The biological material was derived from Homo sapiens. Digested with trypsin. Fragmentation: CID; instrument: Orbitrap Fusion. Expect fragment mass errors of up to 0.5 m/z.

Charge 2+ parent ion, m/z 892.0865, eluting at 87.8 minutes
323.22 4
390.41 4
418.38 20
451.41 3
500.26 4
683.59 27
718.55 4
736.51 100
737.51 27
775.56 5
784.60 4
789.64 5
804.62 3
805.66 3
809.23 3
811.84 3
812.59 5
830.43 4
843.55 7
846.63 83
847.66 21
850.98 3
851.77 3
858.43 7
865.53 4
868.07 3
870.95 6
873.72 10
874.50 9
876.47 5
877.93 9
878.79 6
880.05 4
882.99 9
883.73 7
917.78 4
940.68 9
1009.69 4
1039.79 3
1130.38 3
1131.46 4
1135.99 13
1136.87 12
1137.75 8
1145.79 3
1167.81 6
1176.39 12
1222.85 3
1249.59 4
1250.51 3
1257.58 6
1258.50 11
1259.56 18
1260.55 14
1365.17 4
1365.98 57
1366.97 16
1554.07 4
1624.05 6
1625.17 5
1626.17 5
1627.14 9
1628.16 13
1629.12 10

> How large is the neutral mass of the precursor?
1782.158 Da, which is the difference m/z − 1.00728 multiplied by 2.

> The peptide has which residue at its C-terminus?
Lysine (K).

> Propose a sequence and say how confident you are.
(tmtpro)-IPTQVGK(tmtpro)K(tmtpro)
Estimated confidence: secure

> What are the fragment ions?
451.41 is y1; 940.68 is y3; 1039.79 is y4; 1167.81 is y5; 1365.98 is y7; 683.59 is y7++; 418.38 is b1; 843.55 is b5; 390.41 is a1; 882.99 is precursor-H2O++; 1366.97 is y7 M+1

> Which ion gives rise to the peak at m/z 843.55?
The identity of the m/z 843.55 peak is b5: the first 5 residues (IPTQV), charge 1+.

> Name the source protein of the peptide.
Rab11 family-interacting protein 1 (RAB11FIP1, Q6WKZ4), residues 1272 to 1279.